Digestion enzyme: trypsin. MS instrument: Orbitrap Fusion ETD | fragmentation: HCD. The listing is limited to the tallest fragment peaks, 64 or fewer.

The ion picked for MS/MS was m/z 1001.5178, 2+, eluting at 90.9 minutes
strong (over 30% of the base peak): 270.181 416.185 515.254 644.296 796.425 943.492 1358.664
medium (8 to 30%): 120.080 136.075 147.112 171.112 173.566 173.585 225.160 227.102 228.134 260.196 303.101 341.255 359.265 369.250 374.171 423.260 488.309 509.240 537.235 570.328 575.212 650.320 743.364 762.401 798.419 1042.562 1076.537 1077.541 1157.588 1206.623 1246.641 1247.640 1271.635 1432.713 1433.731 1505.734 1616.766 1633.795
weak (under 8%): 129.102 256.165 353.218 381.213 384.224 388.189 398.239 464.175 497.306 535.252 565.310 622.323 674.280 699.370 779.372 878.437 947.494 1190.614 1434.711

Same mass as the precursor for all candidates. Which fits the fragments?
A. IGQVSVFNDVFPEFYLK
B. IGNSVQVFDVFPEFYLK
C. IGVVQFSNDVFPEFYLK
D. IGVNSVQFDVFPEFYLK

Which one? C, IGVVQFSNDVFPEFYLK.

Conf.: high, 99%
Annotation:
120.080 F immonium
129.102 y(1)-H2O
136.075 Y immonium
147.112 y(1)
171.112 b(2)
227.102 int PE
228.134 int VQ
256.165 int GVV
260.196 y(2)
270.181 b(3)
341.255 a(4)
369.250 b(4)
374.171 int FPE
384.224 int GVVQ
423.260 y(3)
464.175 int FSND
497.306 b(5)
537.235 int PEFY
570.328 y(4)
650.320 int PEFYL
699.370 y(5)
796.425 y(6)
943.492 y(7)
1042.562 y(8)
1157.588 y(9)
1206.623 b(11)
1271.635 y(10)
1358.664 y(11)
1432.713 b(13)
1505.734 y(12)
1616.766 y(13)-NH3
1633.795 y(13)